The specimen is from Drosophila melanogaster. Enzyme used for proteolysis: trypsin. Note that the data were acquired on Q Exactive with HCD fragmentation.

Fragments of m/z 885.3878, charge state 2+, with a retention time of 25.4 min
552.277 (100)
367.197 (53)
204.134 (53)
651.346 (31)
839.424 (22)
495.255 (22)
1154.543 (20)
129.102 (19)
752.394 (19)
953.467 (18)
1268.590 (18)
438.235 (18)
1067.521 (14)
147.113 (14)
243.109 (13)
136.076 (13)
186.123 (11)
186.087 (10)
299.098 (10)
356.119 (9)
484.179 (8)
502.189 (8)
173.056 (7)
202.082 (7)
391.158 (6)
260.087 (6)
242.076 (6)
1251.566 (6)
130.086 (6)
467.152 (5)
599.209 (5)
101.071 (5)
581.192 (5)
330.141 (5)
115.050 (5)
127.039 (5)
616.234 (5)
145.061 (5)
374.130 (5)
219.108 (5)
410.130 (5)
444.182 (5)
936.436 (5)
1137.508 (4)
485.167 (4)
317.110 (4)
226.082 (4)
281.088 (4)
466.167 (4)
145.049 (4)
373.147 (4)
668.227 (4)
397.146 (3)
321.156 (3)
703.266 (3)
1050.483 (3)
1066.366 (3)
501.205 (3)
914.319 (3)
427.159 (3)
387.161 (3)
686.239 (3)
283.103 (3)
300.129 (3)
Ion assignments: 101.071 imm(Q), 115.050 internal-GG, 129.102 y1-H2O, 130.086 y1-NH3, 136.076 imm(Y), 145.061 a2, 147.113 y1, 173.056 b2, 186.087 internal-GQ, 186.123 y2-H2O, 202.082 internal-NS, 204.134 y2, 242.076 b3-H2O, 243.109 internal-QN, 260.087 b3, 299.098 b4-H2O, 300.129 internal-GQN, 317.110 b4, 330.141 internal-QNS, 356.119 b5-H2O, 367.197 y3, 374.130 b5, 387.161 internal-GQNS, 438.235 y4, 444.182 internal-QNSN, 484.179 b6-H2O, 485.167 b6-NH3, 495.255 y5, 502.189 b6, 552.277 y6, 599.209 b7-NH3, 616.234 b7, 651.346 y7, 686.239 b8-NH3, 703.266 b8, 752.394 y8, 839.424 y9, 914.319 b10-NH3, 936.436 y10-NH3, 953.467 y10, 1050.483 y11-NH3, 1067.521 y11, 1137.508 y12-NH3, 1154.543 y12, 1251.566 y13-NH3, 1268.590 y13
Proposed peptide: DGSGGQNSNNSTVGGAYGK - secure, 99%
Mods: none; Elemental formula: C69H108N24O31; Backbone bonds with an ion: 17 of 18; Measured neutral mass: 1768.761 Da; Order not fixed by the main ion series: D1-G2